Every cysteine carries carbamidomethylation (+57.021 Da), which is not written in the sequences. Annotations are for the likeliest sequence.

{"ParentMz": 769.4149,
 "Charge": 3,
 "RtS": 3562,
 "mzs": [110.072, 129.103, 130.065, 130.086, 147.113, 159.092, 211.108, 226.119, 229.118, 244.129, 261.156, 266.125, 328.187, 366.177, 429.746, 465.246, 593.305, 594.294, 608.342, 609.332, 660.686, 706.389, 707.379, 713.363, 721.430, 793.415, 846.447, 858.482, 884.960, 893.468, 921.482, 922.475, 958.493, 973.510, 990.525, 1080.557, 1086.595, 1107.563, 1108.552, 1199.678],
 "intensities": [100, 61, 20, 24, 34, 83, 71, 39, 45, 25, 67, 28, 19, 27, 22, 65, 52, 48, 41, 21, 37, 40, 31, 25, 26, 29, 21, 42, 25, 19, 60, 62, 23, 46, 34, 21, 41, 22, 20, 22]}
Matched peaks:
110.072 imm H
129.103 y1-18
130.086 y1-17
147.113 y1
159.092 imm W
211.108 b2-18
229.118 b2
244.129 y2-17
261.156 y2
266.125 internal HQ
328.187 b3
366.177 internal LDH
429.746 y7(2+)
465.246 b4
593.305 b5
608.342 y5
706.389 b6
721.430 y6
793.415 b7
846.447 b8-18
858.482 y7
884.960 b16-17(2+)
893.468 b16(2+)
921.482 b9
958.493 b17-17(2+)
973.510 y8
1080.557 b19(2+)
1086.595 y9
1107.563 b10
1199.678 y10
Sequences that fit:
#1 (+42.01)-SVVHQLSAGWLLDHLSFINK (prob. 99%)
Molecular formula: C107H164N28O29; Cleavages seen: 16 of 19; Order taken from the database: S1-V2, A8-G9, F17-I18

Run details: Taxonomy: Homo sapiens. The digestion used trypsin. Fragmented using HCD.